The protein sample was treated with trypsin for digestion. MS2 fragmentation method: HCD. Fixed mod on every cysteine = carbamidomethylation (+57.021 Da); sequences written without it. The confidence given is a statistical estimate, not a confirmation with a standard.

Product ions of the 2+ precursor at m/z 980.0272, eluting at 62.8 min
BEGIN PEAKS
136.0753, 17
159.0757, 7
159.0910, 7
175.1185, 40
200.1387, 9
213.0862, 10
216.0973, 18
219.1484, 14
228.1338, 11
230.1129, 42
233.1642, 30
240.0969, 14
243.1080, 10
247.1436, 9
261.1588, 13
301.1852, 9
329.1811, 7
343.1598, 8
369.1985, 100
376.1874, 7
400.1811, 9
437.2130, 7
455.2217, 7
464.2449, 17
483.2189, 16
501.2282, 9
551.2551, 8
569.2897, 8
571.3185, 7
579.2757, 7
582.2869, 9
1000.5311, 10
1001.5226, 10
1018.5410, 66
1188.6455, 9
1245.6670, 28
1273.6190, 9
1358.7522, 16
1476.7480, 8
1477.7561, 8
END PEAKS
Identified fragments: 175.1185 y1+ +R, 369.1985 y3+ +GH, 159.0757 b2+ +TG, 216.0973 b3+ +G, 329.1811 b4+ +L, 501.2282 b6+ +GD, 1001.5226 y10-H2O+, 483.2189 b6-H2O+, 582.2869 b7-H2O+, 301.1852 a4+, 228.1338 int. GGL, 243.1080 int. ANG, 343.1598 int. GLGD
Ranked matches:
- TGGLGDVLGGLPPALSANGHR [high]
Elemental formula: C84H139N27O27; Error: +3.3 ppm; Backbone bonds with an ion: 6 of 20